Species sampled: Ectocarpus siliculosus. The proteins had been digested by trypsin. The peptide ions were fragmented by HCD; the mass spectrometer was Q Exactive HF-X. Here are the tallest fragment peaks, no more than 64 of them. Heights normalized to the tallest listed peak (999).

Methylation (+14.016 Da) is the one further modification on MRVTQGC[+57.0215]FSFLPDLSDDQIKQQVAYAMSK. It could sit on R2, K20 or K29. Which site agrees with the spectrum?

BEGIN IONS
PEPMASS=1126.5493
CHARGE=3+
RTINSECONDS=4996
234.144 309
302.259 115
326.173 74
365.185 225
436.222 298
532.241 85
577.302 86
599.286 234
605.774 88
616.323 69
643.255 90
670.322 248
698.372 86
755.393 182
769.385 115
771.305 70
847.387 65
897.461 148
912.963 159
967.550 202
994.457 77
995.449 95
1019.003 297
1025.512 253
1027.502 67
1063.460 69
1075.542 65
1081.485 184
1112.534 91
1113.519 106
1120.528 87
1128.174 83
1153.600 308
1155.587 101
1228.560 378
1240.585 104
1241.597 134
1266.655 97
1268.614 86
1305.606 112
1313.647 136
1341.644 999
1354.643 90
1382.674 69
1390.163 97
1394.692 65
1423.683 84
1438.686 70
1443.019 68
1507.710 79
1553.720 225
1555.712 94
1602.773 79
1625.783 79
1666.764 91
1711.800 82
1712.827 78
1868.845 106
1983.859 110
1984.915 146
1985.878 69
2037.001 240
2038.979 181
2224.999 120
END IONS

Supporting ion data: y(10) at 1153.600, b(10) at 1228.560 and b(11) at 1341.644. Fit: R2, not K20. R2 fits y(2) at 234.144, b(10) at 1228.560 and b(11) at 1341.644; the alternative, K29, fails to. Site = R2; peptide = MR[+14.0157]VTQGC[+57.0215]FSFLPDLSDDQIKQQVAYAMSK.

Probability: 0.99
Identified fragments:
y(2)	234.144
y(3)	365.185
y(4)	436.222
y(5)	599.286
y(6)	670.322
y(7)	769.385
y(8)	897.461
y(9)	1025.512
y(10)	1153.600
y(10)^2	577.302
y(13)^2	755.393
y(15)	1711.800
y(16)^2	912.963
y(18)	2037.001
y(18)^2	1019.003
y(19)^2	1075.542
b(7)	847.387
b(8)	994.457
b(9)	1081.485
b(10)	1228.560
b(11)	1341.644
b(12)	1438.686
b(13)	1553.720
b(16)	1868.845
b(17)	1983.859
b(19)	2224.999
b(23)^2	1354.643
b(24)^2	1390.163
b(9)-H2O^2	532.241
b(10)-H2O^2	605.774
a(11)	1313.647
precursor-H2O^3	1120.528
int(LPD)	326.173
int(PDLSDD)	643.255